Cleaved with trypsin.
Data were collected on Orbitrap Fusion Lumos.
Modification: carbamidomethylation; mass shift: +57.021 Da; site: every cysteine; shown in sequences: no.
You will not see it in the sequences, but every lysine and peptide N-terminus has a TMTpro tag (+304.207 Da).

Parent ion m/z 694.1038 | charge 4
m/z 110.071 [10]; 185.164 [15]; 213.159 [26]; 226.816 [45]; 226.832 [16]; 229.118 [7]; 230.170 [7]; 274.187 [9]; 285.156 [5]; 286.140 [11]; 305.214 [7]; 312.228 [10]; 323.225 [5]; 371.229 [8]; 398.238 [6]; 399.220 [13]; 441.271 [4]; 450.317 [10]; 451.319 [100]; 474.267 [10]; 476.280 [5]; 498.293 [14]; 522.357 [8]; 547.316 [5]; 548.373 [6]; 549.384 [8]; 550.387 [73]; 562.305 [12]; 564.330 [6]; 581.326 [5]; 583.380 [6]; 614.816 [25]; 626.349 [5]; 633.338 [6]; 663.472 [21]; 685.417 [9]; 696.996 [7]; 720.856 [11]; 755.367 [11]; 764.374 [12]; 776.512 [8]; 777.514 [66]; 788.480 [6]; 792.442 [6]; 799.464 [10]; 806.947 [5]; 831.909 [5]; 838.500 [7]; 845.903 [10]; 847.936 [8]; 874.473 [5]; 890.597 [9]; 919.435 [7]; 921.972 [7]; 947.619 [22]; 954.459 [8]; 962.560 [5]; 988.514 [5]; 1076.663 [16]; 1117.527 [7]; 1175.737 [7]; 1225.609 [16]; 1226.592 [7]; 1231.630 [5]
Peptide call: FREGAFTDPDSYFHNYAK [very high]
Formula: C116[13C]14H183N27[15N]4O36
Monoisotopic mass: 2772.3793 Da
Backbone bonds with an ion: 9 of 17
Observed mass: 2772.386 Da
Ion assignments: immonium H 110.071; tag ion 305.214; y(1) 451.319; y(2) 522.357; b(8)^2 614.816; y(3) 685.417; b(15)^3 696.996; b(10)^2 720.856; b(11)-H2O^2 755.367; b(11)^2 764.374; y(4) 799.464; b(12)^2 845.903; b(13)^2 919.435